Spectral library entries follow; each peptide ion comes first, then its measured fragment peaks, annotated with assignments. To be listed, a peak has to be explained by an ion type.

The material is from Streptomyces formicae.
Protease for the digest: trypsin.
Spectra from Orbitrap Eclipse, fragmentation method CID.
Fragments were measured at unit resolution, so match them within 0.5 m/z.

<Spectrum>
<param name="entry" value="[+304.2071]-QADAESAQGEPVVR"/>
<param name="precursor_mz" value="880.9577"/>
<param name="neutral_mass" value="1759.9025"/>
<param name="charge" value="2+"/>
<mz>433.22 453.30 470.32 504.26 619.33 656.32 690.39 819.45 906.40 942.52 977.58 1105.46 1142.60 1143.59 1257.57 1291.62 1292.63 1328.62 1329.62 1586.85</mz>
<abundance>154 99 585 117 773 119 61 432 106 461 83 198 953 261 194 1000 151 571 132 218</abundance>
<assignment>"b1" "y4-NH3" "y4" "b2" "b3" "y6" "b4" "b5" "b6" "y9" "b7" "b8" "y11" "y11 13C" "y12" "b10" "b10 13C" "y13" "y13 13C" "b13"</assignment>
</Spectrum>
Confidence in the match: near certain

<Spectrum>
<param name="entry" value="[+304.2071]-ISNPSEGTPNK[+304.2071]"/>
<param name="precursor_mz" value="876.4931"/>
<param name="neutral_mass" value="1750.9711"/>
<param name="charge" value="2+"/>
<mz>390.29 418.33 451.29 505.36 565.30 591.40 601.36 619.33 620.32 644.38 662.44 716.49 763.46 802.43 803.47 820.47 821.61 867.43 904.47 914.48 931.45 932.47 933.34 949.57 972.47 989.47 1018.62 1036.52 1062.52 1072.56 1090.56 1115.66 1133.57 1134.41 1230.54 1247.61 1248.55 1301.59 1302.61 1316.68 1334.68 1335.60</mz>
<abundance>83 304 111 80 28 32 92 509 93 21 1000 34 117 38 109 366 36 297 34 55 38 387 44 118 22 132 22 86 56 73 695 80 835 80 40 155 23 74 30 66 566 72</abundance>
<assignment>"a1" "b1" "y1" "b2" "y2" "a3" "b3-H2O" "b3" "b3 13C" "y3-H2O" "y3" "b4" "y4" "y5-H2O" "b5" "y5" "y5 13C" "precursor-H2O 2+" "a6" "b6-H2O" "y6-H2O" "b6" "b6 13C" "y6" "b7-NH3" "b7" "y7-H2O" "y7" "a8" "b8-H2O" "b8" "y8-H2O" "y8" "y8 13C" "y9-NH3" "y9" "y9 13C" "b10" "b10 13C" "y10-H2O" "y10" "y10 13C"</assignment>
</Spectrum>
Confidence in the match: near certain

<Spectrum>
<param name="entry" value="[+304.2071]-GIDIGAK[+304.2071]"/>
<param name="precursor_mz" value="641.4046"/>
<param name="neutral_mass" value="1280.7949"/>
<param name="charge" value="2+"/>
<mz>362.26 451.37 475.32 522.34 579.40 590.28 632.32 692.49 693.40 703.43 760.41 807.44 831.43 920.51</mz>
<abundance>100 295 144 107 404 1000 490 805 75 409 122 228 206 81</abundance>
<assignment>"b1" "y1" "b2" "y2" "y3" "b3" "precursor-H2O 2+" "y4" "y4 13C" "b4" "b5" "y5" "b6" "y6"</assignment>
</Spectrum>
Confidence in the match: very likely